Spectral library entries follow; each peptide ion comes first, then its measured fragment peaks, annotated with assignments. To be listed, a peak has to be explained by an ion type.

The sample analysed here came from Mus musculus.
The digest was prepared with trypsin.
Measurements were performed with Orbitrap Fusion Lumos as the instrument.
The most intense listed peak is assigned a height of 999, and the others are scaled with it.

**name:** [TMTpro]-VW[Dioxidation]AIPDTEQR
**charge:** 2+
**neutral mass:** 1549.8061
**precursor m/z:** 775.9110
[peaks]
158.0920=63 <y1-NH3>
175.1178=352 <y1>
213.0865=67 <int PD>
286.1503=125 <y2-NH3>
303.1770=506 <y2>
305.2137=195 <whole tag>
314.1337=69 <int PDT>
376.2869=155 <a1>
404.2821=304 <b1>
432.2195=50 <y3>
443.1764=57 <int PDTE>
533.2666=999 <y4>
571.2349=47 <int PDTEQ>
622.3501=177 <b2>
631.2656=51 <y5-NH3>
665.3926=134 <a3>
693.3872=394 <b3>
728.3193=157 <y6-NH3>
745.3459=295 <y6>
778.4756=85 <a4>
806.4706=410 <b4>
858.4282=60 <y7>
929.4667=102 <y8>
1018.5473=140 <b6>
1130.5076=438 <y9-NH3>
1147.5325=92 <y9>
Match confidence: very likely

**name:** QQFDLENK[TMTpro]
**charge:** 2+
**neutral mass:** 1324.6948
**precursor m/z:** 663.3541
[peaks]
120.0804=341 <imm(F)>
201.1231=106 <int DL-CO>
229.1182=66 <int DL>
235.1076=61 <int FD-CO>
239.1137=393 <b2-H2O>
240.0976=916 <b2-NH3>
243.1337=85 <int LE>
257.1242=265 <b2>
263.1023=254 <int FD>
305.2141=362 <whole tag>
386.1821=100 <b3-H2O>
387.1661=264 <b3-NH3>
451.3196=551 <y1>
501.2092=319 <b4-H2O>
548.3367=106 <y2-NH3>
565.3627=999 <y2>
614.2924=77 <b5-H2O>
676.3953=180 <y3-H2O>
694.4053=780 <y3>
743.3354=79 <b6-H2O>
790.4571=41 <y4-NH3>
807.4890=425 <y4>
857.3784=41 <b7-H2O>
858.3605=44 <b7-NH3>
922.5165=302 <y5>
1069.5851=324 <y6>
Match confidence: near certain

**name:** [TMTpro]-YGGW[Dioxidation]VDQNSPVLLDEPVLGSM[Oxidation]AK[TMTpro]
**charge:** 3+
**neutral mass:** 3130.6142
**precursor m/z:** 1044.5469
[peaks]
169.1334=658 <int PV-CO>
197.1281=630 <int PV>
310.2121=380 <int PVL>
342.2035=185 <int LLD>
451.3202=815 <y1>
468.2786=210 <b1>
522.3576=650 <y2>
582.3221=409 <b3>
605.3975=176 <y3-CH4SO>
692.4240=293 <y4-CH4SO>
749.4485=797 <y5-CH4SO>
756.4219=344 <y4>
782.3772=268 <b4-H2O>
800.3909=999 <b4>
813.4453=733 <y5>
862.5345=349 <y6-CH4SO>
881.4442=193 <b5-H2O>
899.4593=515 <b5>
926.5281=271 <y6>
996.4842=153 <b6-H2O>
1014.4867=590 <b6>
1058.6527=525 <y8-CH4SO>
1122.6506=340 <y8>
1124.5366=232 <b7-H2O>
1142.5479=370 <b7>
1256.5938=325 <b8>
1325.6151=290 <b9-H2O>
1343.6200=587 <b9>
1539.7465=211 <b11>
Match confidence: very likely

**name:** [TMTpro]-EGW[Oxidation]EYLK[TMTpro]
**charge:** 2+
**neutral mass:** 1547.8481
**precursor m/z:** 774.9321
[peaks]
305.2137=405 <whole tag>
406.2609=126 <a1>
434.2561=463 <b1>
451.3188=999 <y1>
491.2774=417 <b2>
564.4026=315 <y2>
693.3503=129 <b3>
727.4639=359 <y3>
794.3975=77 <a4>
822.3925=372 <b4>
856.5052=98 <y4>
957.4580=125 <a5>
967.4473=53 <b5-H2O>
985.4534=375 <b5>
1040.5675=371 <y5-H2O>
1070.5493=52 <a6>
1080.5347=55 <b6-H2O>
1097.5897=66 <y6-H2O>
1098.5374=259 <b6>
1115.5979=199 <y6>
Match confidence: very likely

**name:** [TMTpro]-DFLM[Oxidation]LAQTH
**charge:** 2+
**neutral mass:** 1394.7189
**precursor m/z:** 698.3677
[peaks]
110.0707=362 <imm(H)>
120.0805=73 <imm(F)>
156.0763=999 <y1>
239.1133=260 <y2-H2O>
257.1238=520 <y2>
305.2139=179 <whole tag>
367.1705=59 <y3-H2O>
368.1555=134 <y3-NH3>
385.1829=81 <y3>
420.2409=232 <b1>
456.2208=97 <y4>
539.3132=96 <a2>
567.3092=287 <b2>
652.3967=80 <a3>
680.3940=511 <b3>
763.4312=329 <b4-CH4SO>
827.4291=891 <b4>
876.5141=215 <b5-CH4SO>
940.5090=284 <b5>
947.5506=287 <b6-CH4SO>
1011.5488=224 <b6>
1075.6088=163 <b7-CH4SO>
1139.6086=114 <b7>
Match confidence: near certain